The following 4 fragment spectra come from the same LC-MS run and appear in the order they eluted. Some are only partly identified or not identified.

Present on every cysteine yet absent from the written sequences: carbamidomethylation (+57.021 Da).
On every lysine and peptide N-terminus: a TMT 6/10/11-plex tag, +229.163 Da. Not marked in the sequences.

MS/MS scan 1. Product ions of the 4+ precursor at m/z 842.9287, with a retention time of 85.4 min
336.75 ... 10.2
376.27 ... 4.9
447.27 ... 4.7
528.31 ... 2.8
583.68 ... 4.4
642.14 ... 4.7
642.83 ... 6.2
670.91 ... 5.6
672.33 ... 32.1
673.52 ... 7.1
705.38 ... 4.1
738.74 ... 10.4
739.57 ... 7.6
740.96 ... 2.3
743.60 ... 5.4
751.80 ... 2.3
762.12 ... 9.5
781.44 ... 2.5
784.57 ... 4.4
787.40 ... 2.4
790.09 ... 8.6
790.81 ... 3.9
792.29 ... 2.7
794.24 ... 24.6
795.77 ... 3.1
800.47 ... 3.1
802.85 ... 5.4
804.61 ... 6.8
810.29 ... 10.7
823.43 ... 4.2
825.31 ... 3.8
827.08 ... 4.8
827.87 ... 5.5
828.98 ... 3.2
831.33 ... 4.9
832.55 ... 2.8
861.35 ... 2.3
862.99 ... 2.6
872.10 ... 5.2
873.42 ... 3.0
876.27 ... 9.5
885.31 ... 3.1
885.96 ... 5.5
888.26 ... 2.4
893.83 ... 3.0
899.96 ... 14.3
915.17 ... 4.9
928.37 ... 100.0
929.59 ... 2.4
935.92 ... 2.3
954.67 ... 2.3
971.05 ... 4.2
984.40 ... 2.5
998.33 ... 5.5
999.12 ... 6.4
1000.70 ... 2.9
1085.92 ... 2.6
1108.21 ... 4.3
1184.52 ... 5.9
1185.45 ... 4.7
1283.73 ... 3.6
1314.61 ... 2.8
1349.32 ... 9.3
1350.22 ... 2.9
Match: LSAQGQAISVVGSLSSM[+15.9949]S[+79.9663]PLEEEAPQAK [likely, 65%]; alternatively LSAQGQAISVVGS[+79.9663]LSSM[+15.9949]SPLEEEAPQAK [unlikely, 25%]
Organism: Homo sapiens
Ions assigned (best match):
336.75 ... 10.2 "y4^2"
376.27 ... 4.9 "y1"
447.27 ... 4.7 "y2"
528.31 ... 2.8 "?"
583.68 ... 4.4 "?"
642.14 ... 4.7 "?"
642.83 ... 6.2 "?"
670.91 ... 5.6 "?"
672.33 ... 32.1 "y4"
673.52 ... 7.1 "y4 isotope"
705.38 ... 4.1 "?"
738.74 ... 10.4 "?"
739.57 ... 7.6 "?"
740.96 ... 2.3 "?"
743.60 ... 5.4 "?"
751.80 ... 2.3 "?"
762.12 ... 9.5 "b14-H2O^2"
781.44 ... 2.5 "?"
784.57 ... 4.4 "?"
787.40 ... 2.4 "?"
790.09 ... 8.6 "?"
790.81 ... 3.9 "?"
792.29 ... 2.7 "?"
794.24 ... 24.6 "?"
795.77 ... 3.1 "?"
800.47 ... 3.1 "?"
802.85 ... 5.4 "?"
804.61 ... 6.8 "?"
810.29 ... 10.7 "?"
823.43 ... 4.2 "?"
825.31 ... 3.8 "?"
827.08 ... 4.8 "?"
827.87 ... 5.5 "?"
828.98 ... 3.2 "?"
831.33 ... 4.9 "?"
832.55 ... 2.8 "?"
861.35 ... 2.3 "?"
862.99 ... 2.6 "?"
872.10 ... 5.2 "?"
873.42 ... 3.0 "?"
876.27 ... 9.5 "?"
885.31 ... 3.1 "b7"
885.96 ... 5.5 "?"
888.26 ... 2.4 "?"
893.83 ... 3.0 "?"
899.96 ... 14.3 "?"
915.17 ... 4.9 "?"
928.37 ... 100.0 "?"
929.59 ... 2.4 "?"
935.92 ... 2.3 "?"
954.67 ... 2.3 "?"
971.05 ... 4.2 "?"
984.40 ... 2.5 "y7-NH3"
998.33 ... 5.5 "b8"
999.12 ... 6.4 "?"
1000.70 ... 2.9 "?"
1085.92 ... 2.6 "?"
1108.21 ... 4.3 "?"
1184.52 ... 5.9 "?"
1185.45 ... 4.7 "?"
1283.73 ... 3.6 "b11"
1314.61 ... 2.8 "?"
1349.32 ... 9.3 "b24^2"
1350.22 ... 2.9 "?"

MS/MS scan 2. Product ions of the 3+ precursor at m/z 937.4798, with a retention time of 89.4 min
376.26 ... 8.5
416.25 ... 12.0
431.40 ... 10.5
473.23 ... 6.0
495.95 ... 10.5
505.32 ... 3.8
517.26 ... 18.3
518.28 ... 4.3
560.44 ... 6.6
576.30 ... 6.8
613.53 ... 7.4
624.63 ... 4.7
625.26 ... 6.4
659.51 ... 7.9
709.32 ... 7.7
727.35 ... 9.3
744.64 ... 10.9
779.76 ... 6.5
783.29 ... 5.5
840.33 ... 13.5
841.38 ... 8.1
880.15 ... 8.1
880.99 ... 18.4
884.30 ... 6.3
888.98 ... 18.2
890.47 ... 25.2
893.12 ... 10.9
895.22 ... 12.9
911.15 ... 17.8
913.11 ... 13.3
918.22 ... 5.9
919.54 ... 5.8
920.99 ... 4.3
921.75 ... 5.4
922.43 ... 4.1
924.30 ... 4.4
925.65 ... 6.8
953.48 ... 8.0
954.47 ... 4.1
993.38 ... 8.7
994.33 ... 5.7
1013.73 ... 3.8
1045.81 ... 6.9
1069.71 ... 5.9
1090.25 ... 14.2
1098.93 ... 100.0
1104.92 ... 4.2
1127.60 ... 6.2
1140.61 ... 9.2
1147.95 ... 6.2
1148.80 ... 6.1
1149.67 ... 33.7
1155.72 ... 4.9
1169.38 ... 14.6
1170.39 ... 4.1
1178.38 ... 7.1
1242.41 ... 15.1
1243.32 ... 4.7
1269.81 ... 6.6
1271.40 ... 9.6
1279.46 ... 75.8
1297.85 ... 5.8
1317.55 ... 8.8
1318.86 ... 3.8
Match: WTPILISNAAVS[+79.9663]EEEREAEK [probable, 90%]; alternatively WTPILIS[+79.9663]NAAVSEEEREAEK [unlikely, 10%]
Modifications: phosphorylation on S12; Molecular formula: C115[13C]8H199N28[15N]2O42P; Mass error: -4.6 ppm; Organism: Homo sapiens
Ions assigned (best match):
376.26 ... 8.5 "y1"
416.25 ... 12.0 "b1"
431.40 ... 10.5 "y5^2"
473.23 ... 6.0 "?"
495.95 ... 10.5 "y6^2"
505.32 ... 3.8 "y2"
517.26 ... 18.3 "b2"
518.28 ... 4.3 "b2 isotope"
560.44 ... 6.6 "y7^2"
576.30 ... 6.8 "y3"
613.53 ... 7.4 "?"
624.63 ... 4.7 "?"
625.26 ... 6.4 "?"
659.51 ... 7.9 "y9-H3PO4^2"
709.32 ... 7.7 "?"
727.35 ... 9.3 "b4"
744.64 ... 10.9 "y11-H3PO4^2"
779.76 ... 6.5 "?"
783.29 ... 5.5 "?"
840.33 ... 13.5 "?"
841.38 ... 8.1 "?"
880.15 ... 8.1 "?"
880.99 ... 18.4 "?"
884.30 ... 6.3 "?"
888.98 ... 18.2 "?"
890.47 ... 25.2 "?"
893.12 ... 10.9 "?"
895.22 ... 12.9 "?"
911.15 ... 17.8 "b14^2"
913.11 ... 13.3 "?"
918.22 ... 5.9 "?"
919.54 ... 5.8 "?"
920.99 ... 4.3 "?"
921.75 ... 5.4 "?"
922.43 ... 4.1 "?"
924.30 ... 4.4 "?"
925.65 ... 6.8 "?"
953.48 ... 8.0 "b6"
954.47 ... 4.1 "b6 isotope"
993.38 ... 8.7 "?"
994.33 ... 5.7 "?"
1013.73 ... 3.8 "?"
1045.81 ... 6.9 "?"
1069.71 ... 5.9 "?"
1090.25 ... 14.2 "y17-H2O^2"
1098.93 ... 100.0 "y17^2"
1104.92 ... 4.2 "?"
1127.60 ... 6.2 "?"
1140.61 ... 9.2 "?"
1147.95 ... 6.2 "?"
1148.80 ... 6.1 "?"
1149.67 ... 33.7 "?"
1155.72 ... 4.9 "?"
1169.38 ... 14.6 "b19-H3PO4^2"
1170.39 ... 4.1 "?"
1178.38 ... 7.1 "?"
1242.41 ... 15.1 "?"
1243.32 ... 4.7 "?"
1269.81 ... 6.6 "?"
1271.40 ... 9.6 "?"
1279.46 ... 75.8 "?"
1297.85 ... 5.8 "?"
1317.55 ... 8.8 "y9-H3PO4"
1318.86 ... 3.8 "?"

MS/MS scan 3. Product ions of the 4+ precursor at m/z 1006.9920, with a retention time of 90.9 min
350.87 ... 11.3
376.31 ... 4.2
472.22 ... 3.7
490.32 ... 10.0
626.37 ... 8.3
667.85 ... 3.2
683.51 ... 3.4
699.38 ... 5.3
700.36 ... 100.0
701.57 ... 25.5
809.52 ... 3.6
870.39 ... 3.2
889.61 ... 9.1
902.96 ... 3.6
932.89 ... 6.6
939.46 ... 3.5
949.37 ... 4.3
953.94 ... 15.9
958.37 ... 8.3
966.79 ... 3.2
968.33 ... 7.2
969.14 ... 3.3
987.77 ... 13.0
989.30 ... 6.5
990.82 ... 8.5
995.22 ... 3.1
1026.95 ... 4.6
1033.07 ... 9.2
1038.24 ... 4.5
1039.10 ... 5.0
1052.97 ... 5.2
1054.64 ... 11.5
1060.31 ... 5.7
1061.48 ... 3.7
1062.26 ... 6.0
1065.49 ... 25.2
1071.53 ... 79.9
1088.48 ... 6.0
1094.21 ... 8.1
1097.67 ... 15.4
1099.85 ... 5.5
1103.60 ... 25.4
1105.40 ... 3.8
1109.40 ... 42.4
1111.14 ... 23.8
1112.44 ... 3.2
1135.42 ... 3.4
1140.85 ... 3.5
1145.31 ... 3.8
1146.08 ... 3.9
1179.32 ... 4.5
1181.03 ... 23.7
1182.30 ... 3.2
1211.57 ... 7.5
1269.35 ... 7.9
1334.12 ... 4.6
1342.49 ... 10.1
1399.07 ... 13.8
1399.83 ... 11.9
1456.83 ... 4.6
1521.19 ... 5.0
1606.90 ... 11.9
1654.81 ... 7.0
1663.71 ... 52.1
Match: KVTSS[+79.9663]PIT[+79.9663]SEEESNLSNDFIDENGLPINK [unlikely, 30%]; alternatively KVTSS[+79.9663]PITS[+79.9663]EEESNLSNDFIDENGLPINK [unlikely, 20%]; alternatively KVTS[+79.9663]S[+79.9663]PITSEEESNLSNDFIDENGLPINK [unlikely, 10%]; alternatively KVTS[+79.9663]SPIT[+79.9663]SEEESNLSNDFIDENGLPINK [unlikely, 10%]
Ions assigned (best match):
350.87 ... 11.3 "y4^2"
376.31 ... 4.2 "y1"
472.22 ... 3.7 "?"
490.32 ... 10.0 "y2"
626.37 ... 8.3 "b7^2"
667.85 ... 3.2 "b8-H3PO4^2"
683.51 ... 3.4 "y4-NH3"
699.38 ... 5.3 "?"
700.36 ... 100.0 "y4"
701.57 ... 25.5 "?"
809.52 ... 3.6 "?"
870.39 ... 3.2 "y6"
889.61 ... 9.1 "b11^2"
902.96 ... 3.6 "y14^2"
932.89 ... 6.6 "?"
939.46 ... 3.5 "?"
949.37 ... 4.3 "?"
953.94 ... 15.9 "b12^2"
958.37 ... 8.3 "?"
966.79 ... 3.2 "?"
968.33 ... 7.2 "?"
969.14 ... 3.3 "?"
987.77 ... 13.0 "?"
989.30 ... 6.5 "?"
990.82 ... 8.5 "?"
995.22 ... 3.1 "?"
1026.95 ... 4.6 "?"
1033.07 ... 9.2 "?"
1038.24 ... 4.5 "?"
1039.10 ... 5.0 "?"
1052.97 ... 5.2 "?"
1054.64 ... 11.5 "b14^2"
1060.31 ... 5.7 "y17^2"
1061.48 ... 3.7 "?"
1062.26 ... 6.0 "b15-H3PO4^2"
1065.49 ... 25.2 "?"
1071.53 ... 79.9 "?"
1088.48 ... 6.0 "?"
1094.21 ... 8.1 "?"
1097.67 ... 15.4 "?"
1099.85 ... 5.5 "?"
1103.60 ... 25.4 "?"
1105.40 ... 3.8 "b16-H3PO4^2"
1109.40 ... 42.4 "?"
1111.14 ... 23.8 "b15^2"
1112.44 ... 3.2 "?"
1135.42 ... 3.4 "?"
1140.85 ... 3.5 "?"
1145.31 ... 3.8 "?"
1146.08 ... 3.9 "?"
1179.32 ... 4.5 "?"
1181.03 ... 23.7 "?"
1182.30 ... 3.2 "?"
1211.57 ... 7.5 "?"
1269.35 ... 7.9 "b18^2"
1334.12 ... 4.6 "?"
1342.49 ... 10.1 "b19^2"
1399.07 ... 13.8 "b20^2"
1399.83 ... 11.9 "?"
1456.83 ... 4.6 "b21^2"
1521.19 ... 5.0 "b22^2"
1606.90 ... 11.9 "b24^2"
1654.81 ... 7.0 "?"
1663.71 ... 52.1 "b25^2"

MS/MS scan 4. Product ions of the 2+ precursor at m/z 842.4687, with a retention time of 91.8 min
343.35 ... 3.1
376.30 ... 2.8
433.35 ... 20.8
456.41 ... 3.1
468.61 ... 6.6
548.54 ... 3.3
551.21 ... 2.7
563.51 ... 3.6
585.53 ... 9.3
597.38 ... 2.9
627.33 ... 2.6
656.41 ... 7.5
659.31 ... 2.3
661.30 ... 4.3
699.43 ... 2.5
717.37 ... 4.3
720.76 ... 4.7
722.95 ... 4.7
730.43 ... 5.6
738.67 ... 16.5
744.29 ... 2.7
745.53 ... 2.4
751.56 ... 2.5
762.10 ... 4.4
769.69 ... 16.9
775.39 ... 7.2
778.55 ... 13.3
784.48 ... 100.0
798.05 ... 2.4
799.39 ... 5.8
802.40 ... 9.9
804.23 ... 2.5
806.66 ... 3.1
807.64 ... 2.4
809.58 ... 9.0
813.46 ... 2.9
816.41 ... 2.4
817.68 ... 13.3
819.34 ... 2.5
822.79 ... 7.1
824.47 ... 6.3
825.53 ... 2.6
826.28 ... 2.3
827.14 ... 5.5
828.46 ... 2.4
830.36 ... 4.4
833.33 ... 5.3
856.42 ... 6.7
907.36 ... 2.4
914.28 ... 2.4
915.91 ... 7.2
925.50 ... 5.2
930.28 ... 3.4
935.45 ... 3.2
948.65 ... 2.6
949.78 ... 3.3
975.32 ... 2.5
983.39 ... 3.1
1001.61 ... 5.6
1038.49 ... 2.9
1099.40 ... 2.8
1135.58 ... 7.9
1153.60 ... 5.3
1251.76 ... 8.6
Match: LLEAISS[+79.9663]LDGK [confident, 98%]
Modifications: phosphorylation on S7; Molecular formula: C66[13C]8H129N14[15N]2O25P; Mass error: -2.0 ppm; Organism: Homo sapiens
Ions assigned:
343.35 ... 3.1 "b1"
376.30 ... 2.8 "y1"
433.35 ... 20.8 "y2"
456.41 ... 3.1 "b2"
468.61 ... 6.6 "?"
548.54 ... 3.3 "y3"
551.21 ... 2.7 "?"
563.51 ... 3.6 "?"
585.53 ... 9.3 "b3"
597.38 ... 2.9 "?"
627.33 ... 2.6 "?"
656.41 ... 7.5 "b4"
659.31 ... 2.3 "?"
661.30 ... 4.3 "?"
699.43 ... 2.5 "?"
717.37 ... 4.3 "?"
720.76 ... 4.7 "?"
722.95 ... 4.7 "?"
730.43 ... 5.6 "y5-H3PO4"
738.67 ... 16.5 "?"
744.29 ... 2.7 "?"
745.53 ... 2.4 "?"
751.56 ... 2.5 "b5-H2O"
762.10 ... 4.4 "?"
769.69 ... 16.9 "b5"
775.39 ... 7.2 "?"
778.55 ... 13.3 "?"
784.48 ... 100.0 "?"
798.05 ... 2.4 "?"
799.39 ... 5.8 "?"
802.40 ... 9.9 "?"
804.23 ... 2.5 "?"
806.66 ... 3.1 "?"
807.64 ... 2.4 "?"
809.58 ... 9.0 "?"
813.46 ... 2.9 "?"
816.41 ... 2.4 "?"
817.68 ... 13.3 "y6-H3PO4"
819.34 ... 2.5 "?"
822.79 ... 7.1 "?"
824.47 ... 6.3 "?"
825.53 ... 2.6 "?"
826.28 ... 2.3 "?"
827.14 ... 5.5 "?"
828.46 ... 2.4 "y5"
830.36 ... 4.4 "?"
833.33 ... 5.3 "?"
856.42 ... 6.7 "?"
907.36 ... 2.4 "?"
914.28 ... 2.4 "?"
915.91 ... 7.2 "?"
925.50 ... 5.2 "?"
930.28 ... 3.4 "?"
935.45 ... 3.2 "?"
948.65 ... 2.6 "?"
949.78 ... 3.3 "?"
975.32 ... 2.5 "?"
983.39 ... 3.1 "?"
1001.61 ... 5.6 "y8-H3PO4"
1038.49 ... 2.9 "?"
1099.40 ... 2.8 "?"
1135.58 ... 7.9 "?"
1153.60 ... 5.3 "?"
1251.76 ... 8.6 "b9"

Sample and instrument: Sample origin: Homo sapiens. Nuclear/cytosolic fractionation; LysC/trypsin digestion, TMT labelling and pooling, Fe-NTA phosphopeptide enrichment, high-pH reversed-phase fractionation (6 fractions); nanoLC on Accucore150 C18, Orbitrap Fusion Lumos, SPS-MS3 TMT. Conditions of this sample: strain: HEK293T; material: cells; extract: phosphopeptide enrichment (Fe-NTA); fraction: 6. The proteins underwent trypsin digestion. The instrument in this experiment was Orbitrap Fusion Lumos; ions were fragmented by CID. MS2 resolution: low (0.5 m/z tolerance).